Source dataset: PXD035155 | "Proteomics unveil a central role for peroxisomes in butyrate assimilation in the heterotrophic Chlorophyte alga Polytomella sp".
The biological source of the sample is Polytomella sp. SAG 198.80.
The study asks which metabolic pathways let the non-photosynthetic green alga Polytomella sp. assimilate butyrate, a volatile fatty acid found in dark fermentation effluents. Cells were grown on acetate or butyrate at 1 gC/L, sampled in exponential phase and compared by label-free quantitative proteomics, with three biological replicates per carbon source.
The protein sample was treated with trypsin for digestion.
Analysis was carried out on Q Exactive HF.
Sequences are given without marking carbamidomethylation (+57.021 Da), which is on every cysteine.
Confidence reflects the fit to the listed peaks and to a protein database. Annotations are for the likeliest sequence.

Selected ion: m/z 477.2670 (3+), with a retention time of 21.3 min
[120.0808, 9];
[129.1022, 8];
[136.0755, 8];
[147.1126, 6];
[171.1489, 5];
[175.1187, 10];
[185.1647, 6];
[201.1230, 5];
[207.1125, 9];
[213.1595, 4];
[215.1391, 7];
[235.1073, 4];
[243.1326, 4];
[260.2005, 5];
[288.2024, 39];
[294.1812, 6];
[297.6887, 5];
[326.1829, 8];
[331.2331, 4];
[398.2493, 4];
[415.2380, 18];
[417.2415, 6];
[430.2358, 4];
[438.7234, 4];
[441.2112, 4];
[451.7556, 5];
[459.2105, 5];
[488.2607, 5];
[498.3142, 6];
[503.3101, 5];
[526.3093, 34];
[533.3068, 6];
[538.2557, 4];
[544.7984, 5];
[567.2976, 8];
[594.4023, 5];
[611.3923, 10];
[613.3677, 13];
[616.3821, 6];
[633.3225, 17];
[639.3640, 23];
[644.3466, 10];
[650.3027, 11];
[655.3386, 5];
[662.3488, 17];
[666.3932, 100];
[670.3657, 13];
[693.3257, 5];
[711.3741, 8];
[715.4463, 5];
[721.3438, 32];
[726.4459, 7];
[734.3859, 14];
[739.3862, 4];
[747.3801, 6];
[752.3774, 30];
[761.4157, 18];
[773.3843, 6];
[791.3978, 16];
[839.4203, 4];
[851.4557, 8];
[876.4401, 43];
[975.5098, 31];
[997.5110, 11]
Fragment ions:
y1	175.12
y2	288.20
y3	417.24
y5	633.32
y6	761.42
y7	876.44
y7^2	438.72
y8	975.51
y8^2	488.26
y9^2	544.80
b2	243.13
a2	215.14
TDEL internal	459.21
Rank 1: IEVLVDKTDELR, very high
Modified residues: none
Precursor mass error: -2.3 ppm
Matched intensity: 26%
Cleavages seen: 9 of 11
Observed mass: 1428.779 Da